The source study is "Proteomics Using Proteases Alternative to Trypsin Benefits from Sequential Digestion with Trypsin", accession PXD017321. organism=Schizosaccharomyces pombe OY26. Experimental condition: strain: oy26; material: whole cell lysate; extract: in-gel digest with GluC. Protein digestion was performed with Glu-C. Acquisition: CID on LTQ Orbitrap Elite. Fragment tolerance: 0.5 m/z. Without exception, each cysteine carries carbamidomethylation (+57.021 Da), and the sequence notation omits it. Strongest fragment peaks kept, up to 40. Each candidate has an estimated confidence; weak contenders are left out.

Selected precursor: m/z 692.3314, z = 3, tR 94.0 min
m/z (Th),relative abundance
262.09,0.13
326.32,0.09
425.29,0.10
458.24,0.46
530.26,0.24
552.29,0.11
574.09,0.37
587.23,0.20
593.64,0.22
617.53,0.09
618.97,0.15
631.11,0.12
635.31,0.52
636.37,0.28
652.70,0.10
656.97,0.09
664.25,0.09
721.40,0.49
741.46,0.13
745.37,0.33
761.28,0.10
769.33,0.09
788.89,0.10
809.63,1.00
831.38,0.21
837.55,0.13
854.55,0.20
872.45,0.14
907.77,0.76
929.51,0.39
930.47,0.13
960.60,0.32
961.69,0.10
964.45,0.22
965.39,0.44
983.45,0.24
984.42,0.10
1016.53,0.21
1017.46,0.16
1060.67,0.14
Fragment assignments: 262.09 -> y2 | 458.24 -> y4 | 587.23 -> y5 | 872.45 -> y8 | 929.51 -> y9 | 1016.53 -> y10 | 635.31 -> b5 | 831.38 -> b7 | 960.60 -> b8 | 530.26 -> b9(2+) | 574.09 -> b10(2+) | 631.11 -> b12(2+) | 809.63 -> b15(2+) | 907.77 -> b17(2+) | 964.45 -> b18(2+) | 636.37 -> b5 iso1 | 930.47 -> y9 iso1 | 961.69 -> b8 iso1 | 1017.46 -> y10 iso1
Top hit: KYDDIPVEVSGGDIEPVNE
Estimated confidence: almost certain
Modifications: none | Formula: C90H139N21O35 | Calculated monoisotopic mass: 2073.9742 Da | Error: -0.9 ppm | Intensity explained: 63% | Bonds covered: 11 of 18 | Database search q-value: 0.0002 | Protein match: ATP-dependent RNA helicase ded1 (ded1, O13370) | Location: 152-170 | Protein's organism: Schizosaccharomyces pombe